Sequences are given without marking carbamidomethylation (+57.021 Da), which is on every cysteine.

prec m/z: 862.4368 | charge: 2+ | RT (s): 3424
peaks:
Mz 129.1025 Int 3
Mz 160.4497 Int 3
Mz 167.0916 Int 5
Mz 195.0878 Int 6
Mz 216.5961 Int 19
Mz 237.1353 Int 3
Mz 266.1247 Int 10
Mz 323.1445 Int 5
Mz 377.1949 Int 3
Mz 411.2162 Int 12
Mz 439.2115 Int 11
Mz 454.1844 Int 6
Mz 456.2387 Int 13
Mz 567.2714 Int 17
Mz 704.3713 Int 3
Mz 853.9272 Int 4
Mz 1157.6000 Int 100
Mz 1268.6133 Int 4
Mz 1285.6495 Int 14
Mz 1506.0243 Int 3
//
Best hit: IMGHQPENIVVEMAR, probability 0.90
Formula: C73H122N22O22S2; Explained intensity: 82%; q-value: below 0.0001; Taxon: Streptococcus mutans
Peak labels: 377.1949 [y3] | 704.3713 [y6] | 1157.6000 [y10] | 1285.6495 [y11] | 439.2115 [b4] | 567.2714 [b5] | 1268.6133 [y11-NH3] | 411.2162 [a4] | 853.9272 [p-NH3++] | 167.0916 [GH-CO internal] | 195.0878 [GH internal] | 266.1247 [HQ internal] | 323.1445 [GHQ internal] | 454.1844 [MGHQ internal]

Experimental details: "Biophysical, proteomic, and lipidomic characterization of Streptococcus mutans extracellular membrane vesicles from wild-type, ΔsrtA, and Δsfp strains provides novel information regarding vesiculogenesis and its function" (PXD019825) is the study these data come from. The sample material stems from Streptococcus mutans serotype C. Conditions of this sample: material: cytoplasmic membrane; medium: Terleckyj defined medium; genotype: srtA deletion. Digestion enzyme: trypsin. Instrument for these spectra: Q Exactive HF.